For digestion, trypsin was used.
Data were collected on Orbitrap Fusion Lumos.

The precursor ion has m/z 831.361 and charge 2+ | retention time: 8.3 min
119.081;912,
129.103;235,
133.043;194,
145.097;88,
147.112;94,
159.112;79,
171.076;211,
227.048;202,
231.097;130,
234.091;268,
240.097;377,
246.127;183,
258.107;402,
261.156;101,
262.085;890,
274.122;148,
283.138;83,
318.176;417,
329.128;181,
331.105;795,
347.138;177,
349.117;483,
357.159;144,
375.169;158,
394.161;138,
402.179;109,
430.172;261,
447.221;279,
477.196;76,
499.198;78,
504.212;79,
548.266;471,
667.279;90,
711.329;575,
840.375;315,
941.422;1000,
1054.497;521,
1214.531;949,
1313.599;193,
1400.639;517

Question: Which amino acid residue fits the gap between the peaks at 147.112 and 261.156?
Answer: The gap amounts to 114.044; the matching residue is asparagine (N) at residue mass 114.043.

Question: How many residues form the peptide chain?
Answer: The peptide has 14 residues.

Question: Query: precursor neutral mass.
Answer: Subtract 1.00728 from the m/z and multiply the result by 2: 1660.707 Da.

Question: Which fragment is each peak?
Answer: y8 941.422 | y10 1214.531 | b2 262.085 | b3-H2O 331.105 | y6 711.329 | y9 1054.497 | y12 1400.639 | b3 349.117 | y5 548.266 | y3 318.176 | y7 840.375 | y4 447.221 | a2 234.091 | b4-H2O 430.172 | y1-H2O 129.103 | Imm-C(cam) 133.043 | y11 1313.599 | internal C[Carbamidomethyl]I-CO 246.127 | internal C[Carbamidomethyl]SV-H2O 329.128 | internal C[Carbamidomethyl]SV 347.138 | internal C[Carbamidomethyl]IT 375.169 | internal C[Carbamidomethyl]I 274.122 | internal C[Carbamidomethyl]IT-H2O 357.159 | internal TEY 394.161 | internal TE 231.097 | y2 261.156 | y1 147.112 | internal C[Carbamidomethyl]ITE 504.212

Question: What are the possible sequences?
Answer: TC[Carbamidomethyl]SVC[Carbamidomethyl]ITEYTEGNK, almost certain

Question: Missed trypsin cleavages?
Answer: Zero.

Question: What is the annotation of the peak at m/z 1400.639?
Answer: The ion y12 gives the peak at m/z 1400.639; it corresponds to the last 12 residues (SVCITEYTEGNK), charge 1+.

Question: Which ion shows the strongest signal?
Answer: Peak m/z 941.422 -> y8: the last 8 residues (TEYTEGNK), charge 1+.